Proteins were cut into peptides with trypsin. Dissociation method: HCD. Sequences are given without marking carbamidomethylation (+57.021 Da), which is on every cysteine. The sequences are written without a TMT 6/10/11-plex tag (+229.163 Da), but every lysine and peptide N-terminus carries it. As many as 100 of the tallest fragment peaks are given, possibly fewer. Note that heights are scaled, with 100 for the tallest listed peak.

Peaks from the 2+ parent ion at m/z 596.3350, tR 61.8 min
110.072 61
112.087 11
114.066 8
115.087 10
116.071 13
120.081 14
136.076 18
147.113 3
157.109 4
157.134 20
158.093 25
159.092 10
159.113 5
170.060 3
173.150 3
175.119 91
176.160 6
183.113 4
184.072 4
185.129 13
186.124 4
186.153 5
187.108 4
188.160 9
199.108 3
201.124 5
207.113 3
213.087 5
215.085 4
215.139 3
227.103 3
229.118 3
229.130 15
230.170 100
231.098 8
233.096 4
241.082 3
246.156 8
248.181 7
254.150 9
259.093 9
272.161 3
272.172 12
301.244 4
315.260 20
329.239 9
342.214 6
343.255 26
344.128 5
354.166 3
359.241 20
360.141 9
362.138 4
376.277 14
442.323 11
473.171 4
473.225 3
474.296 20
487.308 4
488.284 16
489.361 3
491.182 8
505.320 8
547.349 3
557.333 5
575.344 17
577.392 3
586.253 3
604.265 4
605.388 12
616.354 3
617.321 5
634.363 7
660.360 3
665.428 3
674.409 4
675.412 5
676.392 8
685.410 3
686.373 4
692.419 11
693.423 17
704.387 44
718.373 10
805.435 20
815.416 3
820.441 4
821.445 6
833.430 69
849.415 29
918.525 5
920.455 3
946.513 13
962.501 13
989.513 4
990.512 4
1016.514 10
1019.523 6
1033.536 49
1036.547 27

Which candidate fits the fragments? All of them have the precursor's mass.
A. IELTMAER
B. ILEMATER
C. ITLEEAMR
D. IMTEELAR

Selected: D, IMTEELAR.

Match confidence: 0.99
Explained peaks: 175.119 [y(1)]; 246.156 [y(2)]; 359.241 [y(3)]; 488.284 [y(4)]; 617.321 [y(5)]; 718.373 [y(6)]; 849.415 [y(7)]; 343.255 [b(1)]; 474.296 [b(2)]; 575.344 [b(3)]; 704.387 [b(4)]; 833.430 [b(5)]; 946.513 [b(6)]; 157.109 [y(1)-H2O]; 158.093 [y(1)-NH3]; 229.130 [y(2)-NH3]; 342.214 [y(3)-NH3]; 557.333 [b(3)-H2O]; 686.373 [b(4)-H2O]; 815.416 [b(5)-H2O]; 315.260 [a(1)]; 547.349 [a(3)]; 676.392 [a(4)]; 805.435 [a(5)]; 918.525 [a(6)]; 344.128 [int(MTE-H2O)]; 360.141 [int(TEE)]; 362.138 [int(MTE)]; 473.225 [int(TEEL)]; 491.182 [int(MTEE)]; 112.087 [immonium R-NH3]; 230.170 [cleaved tag]